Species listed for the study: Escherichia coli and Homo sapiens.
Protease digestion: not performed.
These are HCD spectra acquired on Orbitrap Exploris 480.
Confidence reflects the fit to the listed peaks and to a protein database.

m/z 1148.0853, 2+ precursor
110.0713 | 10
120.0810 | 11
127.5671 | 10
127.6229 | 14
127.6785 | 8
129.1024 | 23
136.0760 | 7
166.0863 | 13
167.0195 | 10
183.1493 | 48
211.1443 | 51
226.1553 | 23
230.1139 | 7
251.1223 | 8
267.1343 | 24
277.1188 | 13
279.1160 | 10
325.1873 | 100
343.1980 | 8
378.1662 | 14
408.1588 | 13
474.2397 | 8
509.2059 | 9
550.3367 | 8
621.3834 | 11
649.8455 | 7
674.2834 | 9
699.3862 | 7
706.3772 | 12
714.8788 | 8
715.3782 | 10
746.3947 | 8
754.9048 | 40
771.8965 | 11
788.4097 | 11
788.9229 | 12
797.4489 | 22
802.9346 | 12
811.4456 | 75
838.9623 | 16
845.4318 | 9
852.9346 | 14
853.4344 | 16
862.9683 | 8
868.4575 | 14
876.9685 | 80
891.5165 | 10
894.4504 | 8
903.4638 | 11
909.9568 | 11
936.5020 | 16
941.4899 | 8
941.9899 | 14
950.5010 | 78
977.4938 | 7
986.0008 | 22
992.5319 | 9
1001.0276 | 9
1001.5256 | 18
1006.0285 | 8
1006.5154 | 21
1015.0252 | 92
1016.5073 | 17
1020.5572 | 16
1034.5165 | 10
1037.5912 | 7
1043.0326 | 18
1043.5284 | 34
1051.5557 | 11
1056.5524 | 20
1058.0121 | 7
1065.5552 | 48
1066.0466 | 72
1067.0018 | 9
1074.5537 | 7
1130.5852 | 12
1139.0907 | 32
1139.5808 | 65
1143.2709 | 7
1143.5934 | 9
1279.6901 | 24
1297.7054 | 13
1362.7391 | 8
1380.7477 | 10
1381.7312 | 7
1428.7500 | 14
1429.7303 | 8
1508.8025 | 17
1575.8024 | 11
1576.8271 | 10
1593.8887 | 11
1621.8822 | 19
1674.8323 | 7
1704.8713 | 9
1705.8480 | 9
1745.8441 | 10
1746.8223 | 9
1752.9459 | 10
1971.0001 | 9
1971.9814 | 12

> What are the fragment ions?
y1: 166.0863
y2: 267.1343
y5: 674.2834
y14: 1745.8441
y16: 1971.0001
y16(2+): 986.0008
y17(2+): 1043.0326
b2: 211.1443
b3: 325.1873
b5: 550.3367
b8: 891.5165
b9: 1020.5572
b11: 1279.6901
b12: 1380.7477
b13: 1508.8025
b13(2+): 754.9048
b14: 1621.8822
b14(2+): 811.4456
b15: 1752.9459
b15(2+): 876.9685
b16(2+): 950.5010
b17(2+): 1015.0252
b18(2+): 1065.5552
y3-H2O: 378.1662
y16-NH3(2+): 977.4938
y17-NH3(2+): 1034.5165
b12-H2O: 1362.7391
b13-NH3(2+): 746.3947
b14-NH3(2+): 802.9346
b15-NH3(2+): 868.4575
b16-H2O(2+): 941.4899
b16-NH3(2+): 941.9899
b17-H2O(2+): 1006.0285
b17-NH3(2+): 1006.5154
b18-H2O(2+): 1056.5524
a2: 183.1493
a14: 1593.8887
precursor-H2O(2+): 1139.0907
precursor-NH3(2+): 1139.5808
int. PK: 226.1553
int. TQ: 230.1139
int. MF-CO: 251.1223
int. FE: 277.1188
int. MF: 279.1160
int. TQI: 343.1980
int. MFE: 408.1588
int. MTQI: 474.2397
int. MFET: 509.2059
imm(F): 120.0810
y17(2+) M+1: 1043.5284

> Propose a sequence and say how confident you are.
* PLNPKANREKMTQIMFETF (99%)

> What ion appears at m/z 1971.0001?
m/z 1971.0001 is assigned as y16, that is, the last 16 residues (PKANREKMTQIMFETF), charge 1+.